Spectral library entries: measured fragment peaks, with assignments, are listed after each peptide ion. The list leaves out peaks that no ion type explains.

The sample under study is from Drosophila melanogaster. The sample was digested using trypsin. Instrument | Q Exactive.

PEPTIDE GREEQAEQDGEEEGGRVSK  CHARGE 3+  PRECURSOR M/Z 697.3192
147.112 <29%> y1
187.071 <14%> int(GE)
216.135 <14%> y2-H2O
234.144 <15%> y2
244.093 <11%> int(QD)
472.214 <17%> b4
515.254 <13%> y10-H2O 2+
524.261 <9%> y10 2+
524.759 <11%> y10 2+ isotope
581.771 <10%> y11 2+
600.270 <58%> b5
603.358 <95%> y6
637.280 <10%> y12-NH3 2+
671.314 <70%> b6
691.313 <36%> precursor-H2O 3+
732.403 <64%> y7
772.364 <15%> a7
800.351 <100%> b7
843.421 <14%> y8-H2O
861.440 <82%> y8
928.414 <32%> b8
990.497 <16%> y9
1026.412 <11%> b9-NH3
1043.440 <45%> b9
1047.512 <44%> y10
1100.478 <11%> b10
1162.541 <57%> y11
1229.512 <29%> b11
1273.570 <13%> y12-NH3
Match confidence: very strong

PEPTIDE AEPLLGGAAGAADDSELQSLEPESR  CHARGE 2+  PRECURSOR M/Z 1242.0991
175.117 <6%> y1
183.149 <21%> int(PL-CO)
201.085 <6%> b2
211.143 <30%> int(PL)
262.150 <15%> y2
298.139 <16%> b3
324.226 <19%> int(PLL)
340.187 <3%> int(EPL)
381.249 <3%> int(PLLG)
383.229 <9%> a4
411.224 <15%> b4
438.271 <3%> int(PLLGG)
471.219 <2%> y4-NH3
488.245 <100%> y4
496.312 <8%> a5
509.307 <11%> int(PLLGGA)
524.308 <15%> b5
581.336 <11%> b6
617.286 <27%> y5
620.343 <3%> b7-H2O
638.353 <8%> b7
681.395 <2%> a8
691.374 <3%> b8-H2O
709.387 <18%> b8
730.366 <4%> y6
762.416 <2%> b9-H2O
780.426 <13%> b9
817.405 <32%> y7
837.450 <4%> b10
908.482 <9%> b11
945.461 <21%> y8
1058.544 <11%> y9
1133.067 <3%> y23-H2O 2+
1133.551 <3%> y23-NH3 2+
1142.058 <17%> y23 2+
1187.588 <7%> y10
1233.590 <3%> precursor-NH3 2+
1274.615 <20%> y11
1389.651 <21%> y12
1504.678 <26%> y13
1538.729 <3%> b17
1575.712 <40%> y14
1646.735 <22%> y15
1666.800 <3%> b18
1667.795 <4%> b18 isotope
1703.768 <71%> y16
1774.800 <56%> y17
1845.831 <17%> y18
1902.879 <27%> y19
1959.892 <77%> y20
2072.978 <20%> y21
Match confidence: very strong

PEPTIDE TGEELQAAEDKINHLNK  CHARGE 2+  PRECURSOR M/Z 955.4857
147.113 <9%> y1
159.077 <9%> b2
187.072 <8%> int(GE)
241.083 <5%> int(EE-H2O)
242.149 <5%> int(LQ)
259.093 <8%> int(EE)
261.156 <40%> y2
270.108 <8%> b3-H2O
288.119 <32%> b3
316.115 <11%> int(GEE)
365.192 <6%> int(INH)
374.241 <23%> y3
399.152 <17%> b4-H2O
417.161 <54%> b4
502.251 <24%> a5
511.301 <21%> y4
512.236 <9%> b5-H2O
530.245 <34%> b5
608.320 <7%> y5-NH3
625.346 <32%> y5
640.295 <10%> b6-H2O
658.307 <21%> b6
682.361 <10%> y12-NH3 2+
690.869 <10%> y12 2+
711.330 <10%> b7-H2O
721.400 <7%> y6-NH3
729.345 <25%> b7
738.423 <17%> y6
747.409 <24%> y13 2+
768.864 <10%> b14 2+
800.388 <7%> b8
811.936 <7%> y14 2+
812.442 <9%> y14 2+ isotope
866.524 <26%> y7
882.433 <8%> b16 2+
929.427 <8%> b9
946.492 <52%> precursor-H2O 2+
946.971 <69%> precursor-NH3 2+
964.513 <10%> y8-NH3
981.553 <22%> y8
1092.583 <7%> y9-H2O
1110.597 <37%> y9
1181.632 <78%> y10
1234.653 <7%> y11-H2O
1235.637 <25%> y11-NH3
1252.663 <100%> y11
1362.709 <17%> y12-H2O
1363.699 <36%> y12-NH3
1380.732 <43%> y12
1399.679 <23%> b13
1493.818 <21%> y13
1536.740 <21%> b14
1649.815 <18%> b15
Match confidence: very strong

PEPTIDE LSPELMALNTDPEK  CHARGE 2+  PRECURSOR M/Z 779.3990
129.102 <63%> y1-H2O
130.086 <30%> y1-NH3
147.113 <64%> y1
173.128 <9%> a2
201.123 <13%> b2
258.145 <51%> y2-H2O
276.156 <53%> y2
340.185 <100%> int(PEL)
373.208 <70%> y3
471.224 <9%> int(PELM)
542.267 <13%> int(PELMA)
670.334 <9%> y12-H2O 2+
670.821 <9%> y12-NH3 2+
679.340 <61%> y12 2+
703.325 <37%> y6
770.385 <68%> precursor-H2O 2+
799.375 <33%> y7-NH3
816.409 <43%> y7
887.446 <71%> y8
1000.467 <12%> y9-H2O
1018.490 <83%> y9
1131.570 <78%> y10
1260.615 <30%> y11
1357.658 <13%> y12
Match confidence: very strong